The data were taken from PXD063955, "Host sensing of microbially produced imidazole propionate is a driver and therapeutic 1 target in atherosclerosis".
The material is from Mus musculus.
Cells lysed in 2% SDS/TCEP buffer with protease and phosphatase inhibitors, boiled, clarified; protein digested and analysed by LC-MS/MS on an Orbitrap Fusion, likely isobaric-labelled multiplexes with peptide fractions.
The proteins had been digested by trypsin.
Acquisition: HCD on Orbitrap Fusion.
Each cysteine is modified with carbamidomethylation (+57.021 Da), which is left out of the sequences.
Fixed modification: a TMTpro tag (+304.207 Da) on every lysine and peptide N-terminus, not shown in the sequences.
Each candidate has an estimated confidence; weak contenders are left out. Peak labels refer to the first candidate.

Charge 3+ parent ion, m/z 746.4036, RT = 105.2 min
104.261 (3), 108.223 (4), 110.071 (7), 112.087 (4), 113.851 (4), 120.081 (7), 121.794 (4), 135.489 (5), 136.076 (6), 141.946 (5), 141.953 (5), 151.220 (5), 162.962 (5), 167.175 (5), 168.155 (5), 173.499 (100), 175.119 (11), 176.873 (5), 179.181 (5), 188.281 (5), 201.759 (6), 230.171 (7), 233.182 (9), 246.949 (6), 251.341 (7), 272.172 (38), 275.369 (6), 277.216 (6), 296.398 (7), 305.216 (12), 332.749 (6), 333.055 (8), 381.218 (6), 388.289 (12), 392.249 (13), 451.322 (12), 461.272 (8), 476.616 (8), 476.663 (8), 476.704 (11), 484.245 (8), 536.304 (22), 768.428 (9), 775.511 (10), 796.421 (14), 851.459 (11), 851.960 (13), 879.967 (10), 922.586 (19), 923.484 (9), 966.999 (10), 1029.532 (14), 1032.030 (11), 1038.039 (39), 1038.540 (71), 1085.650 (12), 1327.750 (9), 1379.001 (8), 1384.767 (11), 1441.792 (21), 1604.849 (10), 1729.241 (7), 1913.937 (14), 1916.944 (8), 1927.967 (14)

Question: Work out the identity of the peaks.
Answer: y2 at 272.172, b3 at 536.304, y11 at 1441.792, y5 at 922.586, b5 at 796.421, b1 at 392.249, y13²⁺ iso1 at 851.960, whole tag at 305.216, y6 at 1085.650, y13²⁺ at 851.459, y1 at 175.119, y10 at 1384.767, y4 at 775.511, y14²⁺ at 879.967, y12 at 1604.849, y15²⁺ at 923.484, y9 at 1327.750, a5 at 768.428, b2-H2O at 461.272, imm(F) at 120.081, imm(Y) at 136.076, imm(R-NH3) at 112.087

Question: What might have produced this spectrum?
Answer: SSGPYGGGGQYFAKPR (99%)

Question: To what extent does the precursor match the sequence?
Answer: With a calculated m/z of 746.4035, the error comes to +0.2 ppm.

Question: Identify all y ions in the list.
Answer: y1, y2, y4, y5, y6, y9, y10, y11, y12, y13, y14 and y15.

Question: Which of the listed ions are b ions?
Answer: b1, b3 and b5.